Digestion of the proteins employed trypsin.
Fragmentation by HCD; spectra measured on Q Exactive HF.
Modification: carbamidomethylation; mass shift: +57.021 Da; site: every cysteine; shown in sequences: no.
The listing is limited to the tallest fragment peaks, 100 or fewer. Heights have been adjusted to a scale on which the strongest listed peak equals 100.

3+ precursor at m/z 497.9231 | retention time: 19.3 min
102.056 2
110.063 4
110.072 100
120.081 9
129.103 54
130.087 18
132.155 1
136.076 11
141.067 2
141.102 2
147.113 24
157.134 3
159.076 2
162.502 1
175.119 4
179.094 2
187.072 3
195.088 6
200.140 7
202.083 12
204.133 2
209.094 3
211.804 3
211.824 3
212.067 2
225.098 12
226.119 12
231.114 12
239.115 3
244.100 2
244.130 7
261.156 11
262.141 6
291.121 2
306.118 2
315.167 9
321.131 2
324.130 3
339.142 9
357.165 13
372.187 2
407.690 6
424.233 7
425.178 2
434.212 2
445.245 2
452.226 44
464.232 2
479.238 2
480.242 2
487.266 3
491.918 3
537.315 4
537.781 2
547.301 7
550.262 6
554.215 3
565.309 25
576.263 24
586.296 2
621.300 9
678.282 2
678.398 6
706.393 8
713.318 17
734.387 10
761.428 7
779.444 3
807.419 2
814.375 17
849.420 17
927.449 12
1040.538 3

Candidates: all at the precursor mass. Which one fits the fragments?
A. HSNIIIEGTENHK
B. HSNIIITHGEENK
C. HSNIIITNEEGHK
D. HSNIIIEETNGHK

HSNIIITHGEENK, candidate B. b and y ion matches: 11 for A, 17 for B, 14 for C and 11 for D.

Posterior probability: 99%
What each peak is: E immonium at 102.056, H immonium at 110.072, y1-H2O at 129.103, y1-NH3 at 130.087, y1 at 147.113, int(GE-CO) at 159.076, int(GE) at 187.072, int(HG) at 195.088, int(SN) at 202.083, b2 at 225.098, int(TH) at 239.115, y2-NH3 at 244.130, y2 at 261.156, int(HGE-H2O) at 306.118, int(SNI) at 315.167, b3-H2O at 321.131, int(HGE) at 324.130, b3 at 339.142, y6++ at 357.165, y3-H2O at 372.187, y7++ at 407.690, a4 at 424.233, int(THGE) at 425.178, b4-H2O at 434.212, b4 at 452.226, y8++ at 464.232, b9++ at 487.266, p-H2O+++ at 491.918, a5 at 537.315, b5-H2O at 547.301, b5 at 565.309, y5 at 576.263, b6 at 678.398, y6 at 713.318, b7-H2O at 761.428, b7 at 779.444, y7 at 814.375, y8 at 927.449, y9 at 1040.538